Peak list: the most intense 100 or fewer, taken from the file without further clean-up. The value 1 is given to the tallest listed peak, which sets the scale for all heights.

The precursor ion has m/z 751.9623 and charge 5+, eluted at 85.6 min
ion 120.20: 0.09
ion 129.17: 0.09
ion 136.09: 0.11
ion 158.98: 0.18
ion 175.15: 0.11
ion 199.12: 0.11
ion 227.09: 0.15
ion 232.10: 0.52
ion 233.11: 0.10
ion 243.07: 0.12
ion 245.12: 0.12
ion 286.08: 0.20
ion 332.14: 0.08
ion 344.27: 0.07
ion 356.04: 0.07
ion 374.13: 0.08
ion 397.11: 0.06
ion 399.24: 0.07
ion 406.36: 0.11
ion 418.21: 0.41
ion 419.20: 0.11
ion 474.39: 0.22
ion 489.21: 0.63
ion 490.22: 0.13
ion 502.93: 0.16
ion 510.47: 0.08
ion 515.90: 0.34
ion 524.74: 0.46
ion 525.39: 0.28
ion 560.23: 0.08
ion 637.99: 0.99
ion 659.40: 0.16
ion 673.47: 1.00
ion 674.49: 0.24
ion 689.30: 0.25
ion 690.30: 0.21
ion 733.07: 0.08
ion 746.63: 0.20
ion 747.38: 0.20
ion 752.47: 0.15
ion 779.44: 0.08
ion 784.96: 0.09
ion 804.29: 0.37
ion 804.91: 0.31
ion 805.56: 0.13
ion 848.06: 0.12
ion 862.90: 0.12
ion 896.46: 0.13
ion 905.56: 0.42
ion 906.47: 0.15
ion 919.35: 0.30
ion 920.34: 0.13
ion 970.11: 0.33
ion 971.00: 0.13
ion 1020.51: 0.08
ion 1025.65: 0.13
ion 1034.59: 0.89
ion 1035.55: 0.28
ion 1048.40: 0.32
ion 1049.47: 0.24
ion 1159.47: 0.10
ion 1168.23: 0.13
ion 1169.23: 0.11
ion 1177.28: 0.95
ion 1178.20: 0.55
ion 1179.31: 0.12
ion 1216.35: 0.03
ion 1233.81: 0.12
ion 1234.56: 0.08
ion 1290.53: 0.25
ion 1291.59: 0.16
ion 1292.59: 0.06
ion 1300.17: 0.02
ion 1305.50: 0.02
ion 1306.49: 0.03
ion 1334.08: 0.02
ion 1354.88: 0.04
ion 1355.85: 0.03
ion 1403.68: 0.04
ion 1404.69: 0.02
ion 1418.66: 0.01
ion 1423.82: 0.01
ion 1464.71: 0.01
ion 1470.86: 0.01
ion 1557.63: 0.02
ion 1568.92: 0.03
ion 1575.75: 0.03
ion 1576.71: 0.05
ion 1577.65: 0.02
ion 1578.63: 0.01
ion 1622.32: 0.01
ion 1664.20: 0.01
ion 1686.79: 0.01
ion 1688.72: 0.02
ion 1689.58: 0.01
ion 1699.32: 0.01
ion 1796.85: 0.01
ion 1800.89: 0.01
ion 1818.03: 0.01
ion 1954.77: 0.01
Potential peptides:
* RRPHSLSITPEAFDSDEELGDILEEDDSLAWGR (99%)
Modified residues: none
Precursor mass error: +1.1 ppm
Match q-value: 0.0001
Protein match: Protein bassoon (Bsn, O88737)
Protein's organism: Mus musculus
Peak labels: 120.20 = imm(F), 158.98 = imm(W), 175.15 = y1, 232.10 = y2, 245.12 = y4²⁺, 374.13 = b6²⁺, 418.21 = y3, 419.20 = y3+i, 474.39 = b8²⁺, 489.21 = y4, 490.22 = y4+i, 524.74 = b9²⁺ or y9²⁺, 637.99 = b11²⁺, 673.47 = b12²⁺, 689.30 = y6, 746.63 = b20³⁺ or b13²⁺, 747.38 = b6, 784.96 = b21³⁺, 804.29 = y7, 804.91 = b14²⁺, 848.06 = b15²⁺, 896.46 = b16-H2O²⁺, 905.56 = b16²⁺, 919.35 = y8, 920.34 = y8+i, 970.11 = b17²⁺, 1020.51 = a9, 1025.65 = b18-H2O²⁺, 1034.59 = b18²⁺, 1048.40 = y9, 1049.47 = y9+i, 1159.47 = y10-H2O, 1168.23 = b21-H2O²⁺, 1177.28 = b21²⁺, 1233.81 = b22²⁺, 1290.53 = y11, 1291.59 = y11+i, 1306.49 = y23²⁺, 1403.68 = y12, 1404.69 = y12+i, 1575.75 = y14, 1688.72 = y15, 1689.58 = y15+i

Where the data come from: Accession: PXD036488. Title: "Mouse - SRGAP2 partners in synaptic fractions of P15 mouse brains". The biological material was derived from Mus musculus. Experimental condition: strain: Swiss; material: brain synaptic membrane fraction; time: postnatal day 15; extract: co-immunoprecipitation, on-bead tryptic digest. enzyme=trypsin. Measured on Orbitrap Fusion (HCD). Expect fragment mass errors of up to 0.5 m/z.